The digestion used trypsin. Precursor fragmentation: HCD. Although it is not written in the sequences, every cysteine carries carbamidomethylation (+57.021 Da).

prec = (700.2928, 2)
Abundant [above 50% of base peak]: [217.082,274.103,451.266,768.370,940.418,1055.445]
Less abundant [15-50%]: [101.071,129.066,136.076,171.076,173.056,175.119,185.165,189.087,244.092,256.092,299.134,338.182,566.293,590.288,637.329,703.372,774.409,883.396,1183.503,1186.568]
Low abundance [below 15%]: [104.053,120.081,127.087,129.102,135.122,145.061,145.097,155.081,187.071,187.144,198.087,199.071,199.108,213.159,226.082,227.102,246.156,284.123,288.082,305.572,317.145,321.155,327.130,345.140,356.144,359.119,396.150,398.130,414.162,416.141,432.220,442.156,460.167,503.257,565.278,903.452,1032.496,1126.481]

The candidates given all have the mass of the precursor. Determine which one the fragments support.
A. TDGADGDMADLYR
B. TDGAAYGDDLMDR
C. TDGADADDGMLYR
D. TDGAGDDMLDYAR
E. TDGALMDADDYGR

The answer is TDGADGDMADLYR, option A. b and y ion matches: 15 for A, 7 for B, 11 for C, 11 for D and 7 for E.

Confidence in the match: confident
Explained peaks:
GA-28 internal 101.071
imm M 104.053
GA internal 129.066
imm Y 136.076
DG-28 internal 145.061
DG internal 173.056
y1 175.119
AD internal 187.071
a2 189.087
b2-18 199.071
b2 217.082
DGA internal 244.092
b3-18 256.092
b3 274.103
DGD internal 288.082
a4 317.145
y2-17 321.155
b4-18 327.130
y2 338.182
b4 345.140
DGAD internal 359.119
b5-18 442.156
y3 451.266
b5 460.167
y4 566.293
y5 637.329
y6 768.370
y7 883.396
y8 940.418
y9 1055.445
y10 1126.481
y11 1183.503